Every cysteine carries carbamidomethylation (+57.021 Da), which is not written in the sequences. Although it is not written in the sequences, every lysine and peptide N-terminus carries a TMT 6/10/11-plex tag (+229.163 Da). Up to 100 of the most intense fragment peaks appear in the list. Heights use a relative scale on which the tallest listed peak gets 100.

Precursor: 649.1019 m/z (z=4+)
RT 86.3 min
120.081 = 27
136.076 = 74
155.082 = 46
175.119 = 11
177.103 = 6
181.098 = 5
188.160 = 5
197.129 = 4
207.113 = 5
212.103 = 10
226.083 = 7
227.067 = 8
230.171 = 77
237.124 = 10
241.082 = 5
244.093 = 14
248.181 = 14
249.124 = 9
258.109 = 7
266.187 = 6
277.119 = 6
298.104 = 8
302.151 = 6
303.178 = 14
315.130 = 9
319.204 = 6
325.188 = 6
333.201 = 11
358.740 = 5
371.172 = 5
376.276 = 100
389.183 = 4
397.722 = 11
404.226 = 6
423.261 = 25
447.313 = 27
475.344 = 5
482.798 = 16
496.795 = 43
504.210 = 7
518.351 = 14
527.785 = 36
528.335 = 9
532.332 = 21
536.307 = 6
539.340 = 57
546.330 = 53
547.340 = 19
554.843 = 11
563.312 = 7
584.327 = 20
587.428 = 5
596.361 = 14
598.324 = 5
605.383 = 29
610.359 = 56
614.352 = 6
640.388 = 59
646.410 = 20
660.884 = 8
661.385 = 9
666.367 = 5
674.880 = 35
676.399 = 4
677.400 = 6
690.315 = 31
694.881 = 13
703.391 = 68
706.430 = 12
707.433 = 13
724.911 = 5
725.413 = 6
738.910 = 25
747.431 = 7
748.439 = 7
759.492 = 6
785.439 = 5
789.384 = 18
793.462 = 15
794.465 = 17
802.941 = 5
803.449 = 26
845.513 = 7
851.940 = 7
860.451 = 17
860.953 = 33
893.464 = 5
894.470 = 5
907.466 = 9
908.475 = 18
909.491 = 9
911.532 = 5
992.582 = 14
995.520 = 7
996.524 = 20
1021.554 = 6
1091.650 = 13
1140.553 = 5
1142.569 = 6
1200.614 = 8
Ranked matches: {"KEEFVQEGAQDAYTYK": 0.99}
PTMs: only the fixed ones; Elemental formula: C109[13C]12H184N23[15N]3O36; Explained intensity: 54%; Bonds covered: 15 of 15; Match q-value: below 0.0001; Residues the ladder does not order: none
Peak identities:
376.276 y_1
539.340 y_2
640.388 y_3
803.449 y_4
587.428 b_1
358.740 b_2(2+)
845.513 b_3
423.261 b_3(2+)
992.582 b_4
496.795 b_4(2+)
1091.650 b_5
546.330 b_5(2+)
610.359 b_6(2+)
674.880 b_7(2+)
703.391 b_8(2+)
738.910 b_9(2+)
802.941 b_10(2+)
860.451 b_11(2+)
785.439 y_4-H2O
666.367 b_7-NH3(2+)
694.881 b_8-NH3(2+)
851.940 b_11-NH3(2+)
244.093 QD internal
249.124 EF-CO internal
258.109 QE internal
277.119 EF internal
315.130 QEG internal
120.081 imm F
136.076 imm Y
230.171 whole tag
860.953 b_11(2+) M+1

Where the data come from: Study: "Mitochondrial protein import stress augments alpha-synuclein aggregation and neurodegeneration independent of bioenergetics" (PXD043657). Sample species: Mus musculus. Triton X-100 insoluble spinal cord fraction, EasyPep trypsin/Lys-C digestion, TMT labelling, pooled, high-pH reversed-phase fractionation into 8 fractions, 135 min nanoLC gradient, Orbitrap Fusion Lumos, MS2 at 50k resolution. Sample details: material: spinal cord, Triton X-100 insoluble fraction; extract: 0.5% Triton X-100 insoluble fraction. Protease for the digest: trypsin. The spectra were recorded on Orbitrap Fusion Lumos.